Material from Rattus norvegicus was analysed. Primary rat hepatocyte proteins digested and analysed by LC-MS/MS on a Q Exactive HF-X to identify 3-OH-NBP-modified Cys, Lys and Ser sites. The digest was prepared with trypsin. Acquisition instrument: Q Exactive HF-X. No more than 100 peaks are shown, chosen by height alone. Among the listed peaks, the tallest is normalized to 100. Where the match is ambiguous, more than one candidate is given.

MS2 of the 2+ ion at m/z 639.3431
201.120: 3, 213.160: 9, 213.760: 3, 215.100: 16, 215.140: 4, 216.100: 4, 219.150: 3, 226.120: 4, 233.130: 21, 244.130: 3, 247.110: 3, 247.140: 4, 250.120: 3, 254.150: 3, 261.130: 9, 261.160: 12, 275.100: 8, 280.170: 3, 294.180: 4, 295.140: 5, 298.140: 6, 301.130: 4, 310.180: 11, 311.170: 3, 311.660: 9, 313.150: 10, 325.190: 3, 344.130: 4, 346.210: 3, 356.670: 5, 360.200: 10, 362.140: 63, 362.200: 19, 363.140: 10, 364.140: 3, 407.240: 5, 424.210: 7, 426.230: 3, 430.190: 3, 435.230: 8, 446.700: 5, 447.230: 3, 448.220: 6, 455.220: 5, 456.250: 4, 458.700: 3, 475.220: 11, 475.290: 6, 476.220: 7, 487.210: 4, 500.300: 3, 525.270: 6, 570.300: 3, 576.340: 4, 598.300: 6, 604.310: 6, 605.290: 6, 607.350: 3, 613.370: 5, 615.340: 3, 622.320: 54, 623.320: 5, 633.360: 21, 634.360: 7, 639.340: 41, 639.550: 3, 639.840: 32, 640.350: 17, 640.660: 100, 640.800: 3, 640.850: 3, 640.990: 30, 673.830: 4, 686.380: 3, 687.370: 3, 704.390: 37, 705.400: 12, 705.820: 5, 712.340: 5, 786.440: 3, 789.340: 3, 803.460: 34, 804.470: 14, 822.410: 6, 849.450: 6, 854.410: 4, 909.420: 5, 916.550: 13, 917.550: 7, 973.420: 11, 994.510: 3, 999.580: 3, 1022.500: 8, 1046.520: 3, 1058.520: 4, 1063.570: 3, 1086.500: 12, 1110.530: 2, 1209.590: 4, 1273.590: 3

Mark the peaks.
215.100 b2
244.130 y2-NH3
261.160 y2
298.140 b3-CH4SO
344.130 b3-H2O
362.140 b3
362.200 y3
363.140 b3 isotope
364.140 b3 2nd isotope
447.230 a4
475.220 b4
475.290 y4
476.220 b4 isotope
576.340 y5
615.340 y6-H2O
633.360 y6
634.360 y6 isotope
639.340 precursor^2+
639.840 precursor^2+ isotope
686.380 y7-H2O
687.370 y7-NH3
704.390 y7
786.440 y8-NH3
803.460 y8
804.470 y8 isotope
916.550 y9
917.550 y9 isotope
999.580 y10-CH4SO
1063.570 y10

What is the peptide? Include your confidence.
DVM[Oxidation]IVAGTLTNK
Probability correct: 99%